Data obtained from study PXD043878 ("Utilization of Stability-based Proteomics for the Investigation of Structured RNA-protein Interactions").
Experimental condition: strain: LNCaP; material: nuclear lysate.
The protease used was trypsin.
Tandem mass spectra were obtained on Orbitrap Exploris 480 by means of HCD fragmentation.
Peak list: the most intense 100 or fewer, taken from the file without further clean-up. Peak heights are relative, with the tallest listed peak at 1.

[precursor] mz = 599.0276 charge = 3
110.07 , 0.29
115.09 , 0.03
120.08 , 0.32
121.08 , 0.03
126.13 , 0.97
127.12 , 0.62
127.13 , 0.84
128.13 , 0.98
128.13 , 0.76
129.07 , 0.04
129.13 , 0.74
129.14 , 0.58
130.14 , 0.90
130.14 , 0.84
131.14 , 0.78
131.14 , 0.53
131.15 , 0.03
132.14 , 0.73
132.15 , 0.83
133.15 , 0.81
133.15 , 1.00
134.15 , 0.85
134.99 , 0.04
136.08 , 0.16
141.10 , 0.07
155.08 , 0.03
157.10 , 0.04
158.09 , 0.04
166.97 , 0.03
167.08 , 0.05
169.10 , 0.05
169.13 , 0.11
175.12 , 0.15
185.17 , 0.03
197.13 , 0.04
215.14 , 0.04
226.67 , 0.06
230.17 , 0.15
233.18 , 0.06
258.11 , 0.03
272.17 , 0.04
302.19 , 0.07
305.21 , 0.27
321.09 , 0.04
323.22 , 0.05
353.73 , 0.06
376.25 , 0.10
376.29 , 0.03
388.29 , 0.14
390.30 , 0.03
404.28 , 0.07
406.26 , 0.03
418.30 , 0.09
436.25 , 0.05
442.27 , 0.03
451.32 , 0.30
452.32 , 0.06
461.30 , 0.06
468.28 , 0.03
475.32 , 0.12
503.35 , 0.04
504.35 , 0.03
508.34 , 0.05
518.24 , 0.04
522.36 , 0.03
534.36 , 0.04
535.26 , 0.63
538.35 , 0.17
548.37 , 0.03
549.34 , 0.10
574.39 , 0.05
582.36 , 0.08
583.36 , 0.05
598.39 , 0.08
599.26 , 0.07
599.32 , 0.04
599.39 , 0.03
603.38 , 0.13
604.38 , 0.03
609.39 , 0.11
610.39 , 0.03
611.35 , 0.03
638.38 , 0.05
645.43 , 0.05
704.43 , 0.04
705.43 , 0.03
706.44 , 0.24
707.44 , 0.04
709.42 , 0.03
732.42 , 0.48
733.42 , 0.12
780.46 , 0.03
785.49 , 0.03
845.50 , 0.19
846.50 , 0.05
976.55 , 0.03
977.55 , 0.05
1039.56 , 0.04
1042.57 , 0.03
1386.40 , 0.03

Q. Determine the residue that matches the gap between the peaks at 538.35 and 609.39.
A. Taking the difference yields 71.04, in agreement with alanine (A), residue mass 71.04.

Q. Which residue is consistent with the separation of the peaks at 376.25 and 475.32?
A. With a residue mass of 99.07, valine (V) matches the gap of 99.07.

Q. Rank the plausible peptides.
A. (tmtpro)-AVQEIMIPASK(tmtpro), 0.99

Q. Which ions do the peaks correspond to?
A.
451.32	y1 +K(tmtpro)
538.35	y2 +S
609.39	y3 +A
706.44	y4 +P
353.73	y4^2
376.25	b1 +(tmtpro)-A
475.32	b2 +V
603.38	b3 +Q
732.42	b4 +E
845.50	b5 +I
976.55	b6 +M
704.43	a4
305.21	cleaved tag
126.13	tag reporter
127.12	tag reporter
127.13	tag reporter
128.13	tag reporter
128.13	tag reporter
129.13	tag reporter
129.14	tag reporter
130.14	tag reporter
130.14	tag reporter
131.14	tag reporter
131.14	tag reporter
131.15	tag reporter
132.14	tag reporter
132.15	tag reporter
133.15	tag reporter
133.15	tag reporter
134.15	tag reporter
452.32	y1 13C
604.38	b3 13C
610.39	y3 13C
705.43	a4 13C
707.44	y4 13C
733.42	b4 13C
846.50	b5 13C

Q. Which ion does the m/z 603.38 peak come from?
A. Ion b3 is the peak at m/z 603.38: the first 3 residues (AVQ), charge 1+.

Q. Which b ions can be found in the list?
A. b1, b2, b3, b4, b5 and b6.

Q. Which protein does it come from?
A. Far upstream element-binding protein 1 (FUBP1, Q96AE4), residues 186 to 196.